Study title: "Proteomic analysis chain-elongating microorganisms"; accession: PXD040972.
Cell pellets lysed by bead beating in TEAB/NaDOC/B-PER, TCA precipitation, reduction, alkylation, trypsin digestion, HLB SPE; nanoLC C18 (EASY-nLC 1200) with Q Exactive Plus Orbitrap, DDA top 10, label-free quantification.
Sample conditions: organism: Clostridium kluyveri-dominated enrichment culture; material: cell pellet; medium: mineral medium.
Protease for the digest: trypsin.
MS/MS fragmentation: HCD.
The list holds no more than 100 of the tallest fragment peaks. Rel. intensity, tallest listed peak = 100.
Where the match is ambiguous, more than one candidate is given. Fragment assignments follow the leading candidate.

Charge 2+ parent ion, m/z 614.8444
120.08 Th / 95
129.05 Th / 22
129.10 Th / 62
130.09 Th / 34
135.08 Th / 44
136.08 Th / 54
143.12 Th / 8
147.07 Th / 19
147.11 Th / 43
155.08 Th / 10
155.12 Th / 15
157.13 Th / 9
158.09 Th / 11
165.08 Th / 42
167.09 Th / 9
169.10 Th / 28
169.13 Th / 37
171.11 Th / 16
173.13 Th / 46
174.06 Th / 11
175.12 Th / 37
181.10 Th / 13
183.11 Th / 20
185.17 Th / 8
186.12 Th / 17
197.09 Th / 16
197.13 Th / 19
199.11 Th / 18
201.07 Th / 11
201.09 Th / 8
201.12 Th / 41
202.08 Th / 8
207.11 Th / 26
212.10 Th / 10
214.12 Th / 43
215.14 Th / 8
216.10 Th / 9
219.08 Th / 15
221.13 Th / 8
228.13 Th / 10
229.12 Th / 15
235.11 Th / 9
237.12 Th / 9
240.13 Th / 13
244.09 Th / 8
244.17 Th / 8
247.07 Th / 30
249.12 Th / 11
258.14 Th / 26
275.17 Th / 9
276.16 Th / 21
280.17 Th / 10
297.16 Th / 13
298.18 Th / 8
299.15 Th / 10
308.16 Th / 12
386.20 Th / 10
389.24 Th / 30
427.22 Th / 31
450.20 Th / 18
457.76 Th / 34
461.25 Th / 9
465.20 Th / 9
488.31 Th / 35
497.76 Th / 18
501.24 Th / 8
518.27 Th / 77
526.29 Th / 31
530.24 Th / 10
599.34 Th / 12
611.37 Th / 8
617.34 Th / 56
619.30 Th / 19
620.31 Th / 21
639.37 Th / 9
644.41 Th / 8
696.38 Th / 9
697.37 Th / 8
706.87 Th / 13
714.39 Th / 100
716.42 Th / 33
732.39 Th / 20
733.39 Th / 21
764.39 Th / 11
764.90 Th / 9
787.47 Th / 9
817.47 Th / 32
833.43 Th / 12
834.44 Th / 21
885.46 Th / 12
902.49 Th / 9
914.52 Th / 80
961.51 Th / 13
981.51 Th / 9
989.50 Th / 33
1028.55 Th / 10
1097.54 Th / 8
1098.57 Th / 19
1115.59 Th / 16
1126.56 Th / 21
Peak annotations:
147.11 y(1) +K
276.16 y(2) +E
389.24 y(3) +L
488.31 y(4) +V
617.34 y(5) +E
716.42 y(6) +V
817.47 y(7) +T
914.52 y(8) +P
457.76 y(8) 2+
1028.55 y(9) +N
1115.59 y(10) +S
201.12 b(2) +LS
129.10 y(1)-H2O
130.09 y(1)-NH3
258.14 y(2)-H2O
599.34 y(5)-H2O
1098.57 y(10)-NH3
183.11 b(2)-H2O
297.16 b(3)-H2O
173.13 a(2)
280.17 int(PTV-H2O)
298.18 int(PTV)
427.22 int(PTVE)
526.29 int(PTVEV)
639.37 int(PTVEVL)
Candidate sequences: {"LSNPTVEVLEK": "99%"}
Chemical formula: C54H93N13O19 | Matched intensity: 35% | Cleavages seen: 10 of 10 | Residues whose order the peaks leave open: none